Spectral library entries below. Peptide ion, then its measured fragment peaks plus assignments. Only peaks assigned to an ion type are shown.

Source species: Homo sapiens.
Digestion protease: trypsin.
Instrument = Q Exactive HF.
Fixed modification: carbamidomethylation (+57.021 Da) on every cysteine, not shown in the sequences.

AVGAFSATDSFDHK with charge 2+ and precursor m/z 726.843
[110.072] 0.18 (immonium H)
[120.081] 0.35 (immonium F)
[129.102] 0.25 (y1-H2O)
[143.118] 0.75 (a2)
[171.112] 0.21 (b2)
[228.133] 1.00 (b3)
[284.170] 0.39 (y2)
[633.296] 0.17 (y5)
[849.373] 0.23 (y7)
[920.393] 0.26 (y8)
[1007.432] 0.33 (y9)
Estimated probability: 0.99